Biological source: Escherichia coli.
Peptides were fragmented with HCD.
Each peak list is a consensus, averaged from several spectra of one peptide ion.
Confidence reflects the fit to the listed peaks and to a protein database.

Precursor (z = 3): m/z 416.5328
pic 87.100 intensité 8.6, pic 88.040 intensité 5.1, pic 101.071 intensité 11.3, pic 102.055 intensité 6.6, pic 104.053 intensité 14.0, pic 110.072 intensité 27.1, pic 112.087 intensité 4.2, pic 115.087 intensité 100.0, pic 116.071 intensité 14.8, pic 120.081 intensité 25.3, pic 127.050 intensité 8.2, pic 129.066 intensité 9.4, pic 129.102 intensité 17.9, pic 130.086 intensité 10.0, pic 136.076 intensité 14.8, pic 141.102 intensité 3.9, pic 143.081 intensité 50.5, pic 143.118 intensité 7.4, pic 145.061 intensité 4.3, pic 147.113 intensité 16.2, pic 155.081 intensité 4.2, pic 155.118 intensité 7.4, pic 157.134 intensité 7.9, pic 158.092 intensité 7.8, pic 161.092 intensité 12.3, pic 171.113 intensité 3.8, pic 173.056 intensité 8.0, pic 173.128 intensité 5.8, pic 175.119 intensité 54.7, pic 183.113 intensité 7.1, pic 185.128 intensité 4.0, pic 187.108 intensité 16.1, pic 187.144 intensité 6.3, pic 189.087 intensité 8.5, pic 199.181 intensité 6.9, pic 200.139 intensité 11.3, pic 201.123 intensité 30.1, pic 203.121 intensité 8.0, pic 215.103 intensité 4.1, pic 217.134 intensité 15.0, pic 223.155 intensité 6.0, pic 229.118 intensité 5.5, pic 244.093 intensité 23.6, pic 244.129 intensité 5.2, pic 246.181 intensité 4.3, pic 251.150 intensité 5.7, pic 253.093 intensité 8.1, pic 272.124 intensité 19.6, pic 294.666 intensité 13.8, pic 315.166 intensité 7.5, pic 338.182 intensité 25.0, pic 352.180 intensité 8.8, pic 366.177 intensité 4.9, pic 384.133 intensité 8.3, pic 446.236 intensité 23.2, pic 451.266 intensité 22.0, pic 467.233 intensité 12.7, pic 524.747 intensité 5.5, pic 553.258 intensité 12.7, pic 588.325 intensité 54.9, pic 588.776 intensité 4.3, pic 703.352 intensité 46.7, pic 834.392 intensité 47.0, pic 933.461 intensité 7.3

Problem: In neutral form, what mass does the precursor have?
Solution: (m/z − 1.00728) × 3 = 1246.577 Da.

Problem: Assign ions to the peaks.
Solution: y1 +R (175.119), y2 +Y (338.182), y3 +I (451.266), y4 +H (588.325), y4++ (294.666), y5 +D (703.352), y5++ (352.180), y6 +M (834.392), y7 +V (933.461), y7++ (467.233), y8++ +D (524.747), y9++ +G (553.258), y10++ +A (588.776), b2 +AA (143.081), y1-NH3 (158.092), a2 (115.087), int. AG-CO (101.071), int. AG (129.066), int. GD-CO (145.061), int. GD (173.056), int. DV-CO (187.108), int. DV (215.103), int. HI-CO (223.155), int. AGD (244.093), int. HI (251.150), int. DH (253.093), int. GDV (272.124), int. DHI (366.177), int. MDH (384.133), immonium D (88.040), immonium M (104.053), immonium H (110.072), immonium R-NH3 (112.087), immonium Y (136.076)

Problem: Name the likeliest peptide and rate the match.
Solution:
  AAGDVMDHIYR [99%]

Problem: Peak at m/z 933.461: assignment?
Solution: For m/z 933.461, the assignment is y7: the last 7 residues (VMDHIYR), charge 1+.

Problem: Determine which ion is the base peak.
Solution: Identity of m/z 115.087: a2 - the first 2 residues (AA), charge 1+, minus CO.

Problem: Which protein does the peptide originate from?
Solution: Thioredoxin reductase (trxB, P0A9P4), residues 284 to 294.